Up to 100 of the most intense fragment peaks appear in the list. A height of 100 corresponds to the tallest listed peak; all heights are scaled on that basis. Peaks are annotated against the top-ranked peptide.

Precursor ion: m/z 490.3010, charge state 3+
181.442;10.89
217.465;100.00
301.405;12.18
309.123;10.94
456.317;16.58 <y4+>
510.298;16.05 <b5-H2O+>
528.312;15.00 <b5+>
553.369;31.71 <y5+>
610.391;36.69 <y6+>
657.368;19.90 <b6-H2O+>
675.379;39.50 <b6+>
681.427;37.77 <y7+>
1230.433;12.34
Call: KQGTIFLAGPPLVK, probability 0.90
PTMs: none; Elemental formula: C70H117N17O17; Matched intensity: 59%; Backbone bonds with an ion: 6 of 13; Protein: Methylcrotonoyl-CoA carboxylase beta chain, mitochondrial (MCCC2, Q9HCC0); Taxon: Homo sapiens

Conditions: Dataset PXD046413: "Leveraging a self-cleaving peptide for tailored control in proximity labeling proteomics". Biological source: Homo sapiens. Sample conditions: material: cells; extract: streptavidin pull-down of biotinylated proteins. Protein cleavage by trypsin. Spectrometer: Q Exactive HF. The peak lists were processed by MaxQuant, which moves fragments of known charge to their 1+ m/z.